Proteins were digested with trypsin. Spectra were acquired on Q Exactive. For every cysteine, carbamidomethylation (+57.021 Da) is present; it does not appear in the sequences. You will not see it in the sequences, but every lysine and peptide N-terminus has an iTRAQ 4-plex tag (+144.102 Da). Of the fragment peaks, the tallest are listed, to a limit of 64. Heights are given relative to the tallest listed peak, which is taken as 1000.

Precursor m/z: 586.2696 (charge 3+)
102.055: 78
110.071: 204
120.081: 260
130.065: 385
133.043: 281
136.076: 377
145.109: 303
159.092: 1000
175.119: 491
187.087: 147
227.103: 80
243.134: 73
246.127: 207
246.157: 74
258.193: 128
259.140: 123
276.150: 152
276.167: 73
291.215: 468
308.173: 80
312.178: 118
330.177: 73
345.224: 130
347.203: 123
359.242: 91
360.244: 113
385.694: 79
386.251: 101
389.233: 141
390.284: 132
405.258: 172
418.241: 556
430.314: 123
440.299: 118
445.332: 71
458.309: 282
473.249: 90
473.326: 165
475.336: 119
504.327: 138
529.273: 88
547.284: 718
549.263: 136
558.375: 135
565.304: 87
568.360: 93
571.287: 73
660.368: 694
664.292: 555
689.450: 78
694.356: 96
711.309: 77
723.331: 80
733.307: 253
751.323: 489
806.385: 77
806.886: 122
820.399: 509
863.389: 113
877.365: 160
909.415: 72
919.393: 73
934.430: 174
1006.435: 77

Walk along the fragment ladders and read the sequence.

Taking the precursor at m/z 586.2696 with its charge of 3+, we get a neutral mass of 1755.787 Da.

y ladder, starting at 19.018 for water plus a proton, read from the C-terminus:
y1 175.119: +156.101 = R
y2 276.167: +101.048 = T
y3 347.203: +71.036 = A
y4 418.241: +71.038 = A
y5 547.284: +129.043 = E
y6 660.368: +113.084 = L/I
y7 820.399: +160.031 = C(+57.02)
Difference between MH+ and the last y ion: 936.40 = a stretch of undetermined residues

Beginning at a proton (1.007), read the b ions from the N-terminus:
b1 276.150: +275.143 = M with the terminal +144.10
b2 389.233: +113.083 = L/I
b3 549.263: +160.030 = C(+57.02)
b4 664.292: +115.029 = D
b5 751.323: +87.031 = S

Given the precursor mass, the b ion at 751.323 and the y ion at 820.399 break bonds that are 186.08 apart: W

The peptide in the match is MLCDSWCIEAATR, at 1755.786 Da by calculation. The masses do not tell L from I, so that choice is not read from the ladders.

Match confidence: 0.99
Ion assignments:
y1: 175.119
y2: 276.167
y3: 347.203
y4: 418.241
y5: 547.284
y6: 660.368
y7: 820.399
b1: 276.150
b2: 389.233
b3: 549.263
b4: 664.292
b5: 751.323
y2-NH3: 259.140
y3-NH3: 330.177
y5-H2O: 529.273
b5-H2O: 733.307
b6-H2O: 919.393
a5: 723.331
int(IE): 243.134
immonium E: 102.055
immonium C(cam): 133.043
immonium W: 159.092
intact tag: 145.109